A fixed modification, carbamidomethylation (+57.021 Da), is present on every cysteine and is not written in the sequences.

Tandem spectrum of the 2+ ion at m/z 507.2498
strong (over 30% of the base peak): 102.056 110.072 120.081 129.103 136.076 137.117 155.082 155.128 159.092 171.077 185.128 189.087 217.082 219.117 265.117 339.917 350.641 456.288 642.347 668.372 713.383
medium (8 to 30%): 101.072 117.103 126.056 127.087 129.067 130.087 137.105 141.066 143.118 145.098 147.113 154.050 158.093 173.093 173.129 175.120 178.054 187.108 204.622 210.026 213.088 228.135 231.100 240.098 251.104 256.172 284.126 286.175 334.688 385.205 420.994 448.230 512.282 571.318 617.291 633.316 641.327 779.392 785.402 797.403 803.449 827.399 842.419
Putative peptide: SEEPDSITK[Label:13C(6)15N(2)], probability 0.99
Mods: a heavy SILAC label on K9; Calculated mass: 1012.4804 Da; Share of listed intensity explained: 32%; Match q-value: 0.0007; Protein match: E3 SUMO-protein ligase RanBP2 (RANBP2, P49792); Observed mass: 1012.485 Da
Annotation:
189.09,a2
217.08,b2
137.12,y1-H2O
668.37,y6
102.06,imm. E
155.13,y1
456.29,y4
256.17,y2
797.40,y7
779.39,y7-H2O
334.69,y6^2
571.32,y5

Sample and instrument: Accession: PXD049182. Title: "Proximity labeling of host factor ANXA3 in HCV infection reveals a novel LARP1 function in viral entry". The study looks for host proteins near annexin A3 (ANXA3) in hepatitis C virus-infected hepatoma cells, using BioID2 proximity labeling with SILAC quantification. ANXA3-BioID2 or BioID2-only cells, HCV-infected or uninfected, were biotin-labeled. Proteolysis was carried out with trypsin. Instrument used: Q Exactive. Fragmentation used: HCD.